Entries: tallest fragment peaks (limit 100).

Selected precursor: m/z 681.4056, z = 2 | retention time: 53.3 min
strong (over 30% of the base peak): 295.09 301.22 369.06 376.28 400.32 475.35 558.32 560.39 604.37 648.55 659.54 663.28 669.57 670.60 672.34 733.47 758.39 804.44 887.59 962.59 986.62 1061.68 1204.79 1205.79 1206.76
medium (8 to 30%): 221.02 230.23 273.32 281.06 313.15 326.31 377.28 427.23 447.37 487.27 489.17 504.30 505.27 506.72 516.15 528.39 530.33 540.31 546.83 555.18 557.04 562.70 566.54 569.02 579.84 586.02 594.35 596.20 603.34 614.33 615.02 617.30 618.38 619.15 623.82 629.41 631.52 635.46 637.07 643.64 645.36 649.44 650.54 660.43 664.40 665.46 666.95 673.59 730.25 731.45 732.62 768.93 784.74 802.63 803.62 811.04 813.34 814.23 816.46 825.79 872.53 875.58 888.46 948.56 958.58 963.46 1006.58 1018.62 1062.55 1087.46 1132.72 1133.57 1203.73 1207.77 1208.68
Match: [TMT6plex]-AVSAAEEVK[TMT6plex], probability 99%
Elemental formula: C54[13C]8H106N12[15N]2O19
Share of listed intensity explained: 38%
Backbone bonds with an ion: 8 of 8
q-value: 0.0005
From protein: Transport and Golgi organization protein 1 homolog (MIA3, Q5JRA6)
Location: 1559-1567
Taxon: Homo sapiens
Stretches of unproven order: none
Marked peaks: a1 273.32; b1 301.22; y1 376.28; y1 13C 377.28; b2 400.32; y2 475.35; b3 487.27; b4-18 540.31; b4 558.32; y3 604.37; b5 629.41; p-18^2 672.34; y4 733.47; b6 758.39; y5 804.44; y6 875.58; b7 887.59; b7 13C 888.46; y7 962.59; y7 13C 963.46; b8 986.62; y8 1061.68; y8 13C 1062.55

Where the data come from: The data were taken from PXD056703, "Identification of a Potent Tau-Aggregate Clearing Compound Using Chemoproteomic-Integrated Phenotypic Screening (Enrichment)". Organism of origin: Homo sapiens. Sample conditions: strain: SH-SY5Y; material: cell lysate; extract: streptavidin enrichment of probe-labelled proteins. Enzyme used for proteolysis: trypsin. Recorded with CID fragmentation (instrument: Orbitrap Fusion Lumos). The fragment scans are low resolution (about ±0.5 m/z).